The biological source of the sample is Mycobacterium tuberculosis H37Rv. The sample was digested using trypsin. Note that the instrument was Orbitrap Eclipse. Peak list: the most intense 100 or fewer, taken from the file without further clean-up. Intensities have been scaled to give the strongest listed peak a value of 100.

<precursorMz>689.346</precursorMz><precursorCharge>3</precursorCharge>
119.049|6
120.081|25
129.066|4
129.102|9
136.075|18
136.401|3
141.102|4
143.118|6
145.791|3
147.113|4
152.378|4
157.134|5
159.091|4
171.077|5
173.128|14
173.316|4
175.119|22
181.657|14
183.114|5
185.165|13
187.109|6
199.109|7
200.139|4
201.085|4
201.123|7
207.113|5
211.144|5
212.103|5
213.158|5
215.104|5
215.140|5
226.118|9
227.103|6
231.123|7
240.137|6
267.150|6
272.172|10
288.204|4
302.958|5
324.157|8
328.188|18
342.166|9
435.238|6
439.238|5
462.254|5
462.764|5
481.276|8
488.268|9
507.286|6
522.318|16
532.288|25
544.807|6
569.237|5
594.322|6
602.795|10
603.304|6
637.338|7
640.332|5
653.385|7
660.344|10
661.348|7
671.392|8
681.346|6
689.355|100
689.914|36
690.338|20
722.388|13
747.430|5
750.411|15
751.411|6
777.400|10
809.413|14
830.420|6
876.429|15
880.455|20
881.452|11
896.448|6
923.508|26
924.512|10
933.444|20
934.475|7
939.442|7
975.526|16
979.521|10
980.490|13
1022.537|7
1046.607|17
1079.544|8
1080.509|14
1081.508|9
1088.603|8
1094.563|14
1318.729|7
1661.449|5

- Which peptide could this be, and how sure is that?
  LVDVPELGYFGTDQPYPR - secure

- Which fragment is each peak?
  m/z 120.081: imm. F
m/z 136.075: imm. Y
m/z 175.119: y1
m/z 185.165: a2
m/z 213.158: b2
m/z 272.172: y2
m/z 328.188: b3
m/z 435.238: y3
m/z 532.288: y4
m/z 660.344: y5
m/z 661.348: y5+i
m/z 876.429: y7
m/z 933.444: y8
m/z 1080.509: y9
m/z 1081.508: y9+i

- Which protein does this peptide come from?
  Carboxylic acid reductase (car, Q50631), residues 433 to 450.

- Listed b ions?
  b2 and b3.